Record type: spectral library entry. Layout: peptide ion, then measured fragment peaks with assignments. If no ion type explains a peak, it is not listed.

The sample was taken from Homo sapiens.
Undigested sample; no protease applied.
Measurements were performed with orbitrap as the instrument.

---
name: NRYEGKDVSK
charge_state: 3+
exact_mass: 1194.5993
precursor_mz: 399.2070
mz_values: [84.045,84.082,102.056,129.103,130.087,136.076,147.113,186.124,187.108,216.135,234.145,254.125,271.152,333.214,393.207,434.216,448.240,563.258,620.281,633.357,845.388,863.401,962.470,1064.533,1195.604]
intensity_values: [8,58,9,74,21,18,17,8,9,8,18,7,14,10,9,8,26,36,20,37,13,47,17,7,100]
label: ["imm E-H2O","imm K-NH3","imm E","y1-H2O","y1-NH3","imm Y","y1","int. GK","int. VS","y2-H2O","y2","b2-NH3","b2","y3","parent-H2O 3+","b3","y4","b4","b5","y6","b7-H2O","b7","b8","y9-NH3","parent"]
Reliability: confident